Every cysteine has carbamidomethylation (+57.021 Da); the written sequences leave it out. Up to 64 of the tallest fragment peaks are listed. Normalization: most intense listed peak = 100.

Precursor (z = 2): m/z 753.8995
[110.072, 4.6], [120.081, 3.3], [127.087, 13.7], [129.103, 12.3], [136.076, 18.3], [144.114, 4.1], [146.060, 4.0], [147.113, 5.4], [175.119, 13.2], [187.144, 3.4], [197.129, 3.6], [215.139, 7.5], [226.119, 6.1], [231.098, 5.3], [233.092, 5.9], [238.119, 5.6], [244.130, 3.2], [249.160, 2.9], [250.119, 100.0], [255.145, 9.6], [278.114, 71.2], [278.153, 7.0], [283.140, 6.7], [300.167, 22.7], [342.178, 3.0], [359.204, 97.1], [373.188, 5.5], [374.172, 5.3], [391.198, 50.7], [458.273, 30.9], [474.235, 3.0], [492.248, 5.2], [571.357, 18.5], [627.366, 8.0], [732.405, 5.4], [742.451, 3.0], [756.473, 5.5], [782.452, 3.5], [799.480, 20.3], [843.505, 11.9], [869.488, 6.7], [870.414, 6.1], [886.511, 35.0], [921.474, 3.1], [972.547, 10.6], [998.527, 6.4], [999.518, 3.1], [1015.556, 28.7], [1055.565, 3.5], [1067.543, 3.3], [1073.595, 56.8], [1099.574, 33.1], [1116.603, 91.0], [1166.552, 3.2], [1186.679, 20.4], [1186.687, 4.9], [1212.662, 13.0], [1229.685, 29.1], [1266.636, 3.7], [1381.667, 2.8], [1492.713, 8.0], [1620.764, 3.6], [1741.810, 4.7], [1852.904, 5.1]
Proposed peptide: NYITESGK(carb)IVPSR (strong, 90%)
Error: +0.4 ppm | Share of listed intensity explained: 71% | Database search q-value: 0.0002 | Organism: Enterobacter cloacae | Observed mass: 1505.784 Da | Stretches of unproven order: N1-Y2, P11-S12
Fragment annotation: 175.119 = y1 | 359.204 = y3 | 458.273 = y4 | 571.357 = y5 | 742.451 = y6 | 799.480 = y7 | 886.511 = y8 | 1015.556 = y9 | 1116.603 = y10 | 1229.685 = y11 | 278.114 = b2 | 391.198 = b3 | 492.248 = b4 | 342.178 = y3-NH3 | 782.452 = y7-NH3 | 869.488 = y8-NH3 | 998.527 = y9-NH3 | 1099.574 = y10-NH3 | 1212.662 = y11-NH3 | 373.188 = b3-H2O | 374.172 = b3-NH3 | 474.235 = b4-H2O | 250.119 = a2 | 187.144 = internal IT-CO | 197.129 = internal VP | 215.139 = internal IT | 231.098 = internal TE | 136.076 = imm(Y)

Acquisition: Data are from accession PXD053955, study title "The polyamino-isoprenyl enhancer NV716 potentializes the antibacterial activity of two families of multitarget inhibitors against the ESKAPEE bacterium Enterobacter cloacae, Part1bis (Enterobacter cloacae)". The sample derives from Enterobacter cloacae. Cells treated overnight with probe plus NV716 were bead-lysed, clicked to desthiobiotin-PEG3-azide and enriched on streptavidin. Proteins ran briefly into a NuPAGE gel and were trypsin digested. LC-MS/MS ran on a Q Exactive Plus with HCD, label-free quantification. Experimental condition: strain: ATCC 23355; material: cell lysate; extract: streptavidin enrichment of click-labelled proteins. Proteins were cut into peptides with trypsin. The spectra were recorded on Q Exactive Plus. Charge deconvolution was applied to those fragments whose charge was readable.